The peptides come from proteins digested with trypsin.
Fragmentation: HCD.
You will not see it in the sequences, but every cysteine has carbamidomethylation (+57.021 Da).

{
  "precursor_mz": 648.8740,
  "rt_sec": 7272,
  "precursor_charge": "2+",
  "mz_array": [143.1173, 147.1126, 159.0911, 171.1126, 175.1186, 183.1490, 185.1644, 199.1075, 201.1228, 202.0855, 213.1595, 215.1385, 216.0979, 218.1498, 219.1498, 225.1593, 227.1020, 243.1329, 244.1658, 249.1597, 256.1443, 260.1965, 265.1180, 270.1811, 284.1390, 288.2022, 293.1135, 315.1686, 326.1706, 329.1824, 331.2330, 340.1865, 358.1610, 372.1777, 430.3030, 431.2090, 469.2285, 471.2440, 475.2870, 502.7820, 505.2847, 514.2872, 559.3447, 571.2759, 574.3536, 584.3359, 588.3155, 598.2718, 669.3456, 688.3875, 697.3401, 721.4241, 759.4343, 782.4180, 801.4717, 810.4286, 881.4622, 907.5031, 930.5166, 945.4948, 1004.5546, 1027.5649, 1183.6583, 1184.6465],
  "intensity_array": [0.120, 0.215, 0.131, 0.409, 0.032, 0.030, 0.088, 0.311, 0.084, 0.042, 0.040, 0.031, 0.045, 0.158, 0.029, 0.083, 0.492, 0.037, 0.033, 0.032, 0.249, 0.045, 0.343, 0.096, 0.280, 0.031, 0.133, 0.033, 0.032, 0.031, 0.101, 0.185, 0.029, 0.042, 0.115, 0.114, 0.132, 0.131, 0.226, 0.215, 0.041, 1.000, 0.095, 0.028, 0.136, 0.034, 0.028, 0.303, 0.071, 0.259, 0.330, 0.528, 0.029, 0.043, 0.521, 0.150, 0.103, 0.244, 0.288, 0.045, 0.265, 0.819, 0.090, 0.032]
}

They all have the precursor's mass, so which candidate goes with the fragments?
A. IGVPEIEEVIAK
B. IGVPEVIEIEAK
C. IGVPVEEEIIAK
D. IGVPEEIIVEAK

A: IGVPEIEEVIAK.

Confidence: 99%
What each peak is: y1 at 147.1126, y2 at 218.1498, y3 at 331.2330, y4 at 430.3030, y5 at 559.3447, y6 at 688.3875, y7 at 801.4717, y8 at 930.5166, y9 at 1027.5649, y9++ at 514.2872, y11 at 1183.6583, b2 at 171.1126, b3 at 270.1811, y2-NH3 at 201.1228, y9-H2O++ at 505.2847, a2 at 143.1173, int. VI-CO at 185.1644, int. PE-CO at 199.1075, int. VI at 213.1595, int. EI-CO at 215.1385, int. PE at 227.1020, int. EI at 243.1329, int. VPE at 326.1706, int. PEI at 340.1865, int. EEV at 358.1610, int. EIE at 372.1777, int. PEIE at 469.2285, int. IEEV at 471.2440, int. PEIEE at 598.2718, int. PEIEEV at 697.3401
Probable second peptide in the scan: YEPWFVSQIK (2+), giving y2 at 260.1965, b2 at 293.1135, y4 at 475.2870, y5 at 574.3536, y6 at 721.4241, y7 at 907.5031, y8 at 1004.5546